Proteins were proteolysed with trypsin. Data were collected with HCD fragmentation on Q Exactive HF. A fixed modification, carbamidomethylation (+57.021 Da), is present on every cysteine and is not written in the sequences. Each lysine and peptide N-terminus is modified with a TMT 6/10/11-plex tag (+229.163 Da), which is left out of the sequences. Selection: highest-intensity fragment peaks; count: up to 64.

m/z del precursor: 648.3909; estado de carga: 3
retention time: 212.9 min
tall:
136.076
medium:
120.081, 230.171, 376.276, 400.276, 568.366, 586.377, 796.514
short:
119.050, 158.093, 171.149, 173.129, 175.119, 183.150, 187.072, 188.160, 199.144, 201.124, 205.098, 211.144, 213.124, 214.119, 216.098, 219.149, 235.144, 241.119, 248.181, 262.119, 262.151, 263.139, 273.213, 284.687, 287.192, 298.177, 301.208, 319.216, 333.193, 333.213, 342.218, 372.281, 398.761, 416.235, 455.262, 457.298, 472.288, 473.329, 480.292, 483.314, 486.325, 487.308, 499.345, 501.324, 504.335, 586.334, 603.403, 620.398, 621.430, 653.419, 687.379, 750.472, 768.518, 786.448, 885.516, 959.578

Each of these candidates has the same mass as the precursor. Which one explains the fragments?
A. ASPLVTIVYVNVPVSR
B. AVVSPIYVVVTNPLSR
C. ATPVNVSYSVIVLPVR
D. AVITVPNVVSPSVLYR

The answer is AVVSPIYVVVTNPLSR, option B.

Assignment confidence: almost certain, 99%
Fragment matches:
ion	m/z
y1	175.119
y2	262.151
y4	472.288
y5	586.334
y6	687.379
y7	786.448
y8	885.516
b1	301.208
b2	400.276
b3	499.345
b4	586.377
b6	796.514
b7	959.578
y1-NH3	158.093
y4-NH3	455.262
b4-H2O	568.366
a1	273.213
a2	372.281
a6	768.518
internal VV-CO	171.149
internal VT-CO	173.129
internal PI-CO	183.150
internal VV	199.144
internal VT	201.124
internal PI	211.144
internal TN	216.098
internal YV-CO	235.144
internal YV	263.139
internal SPI	298.177
imm. Y	136.076
tag ion	230.171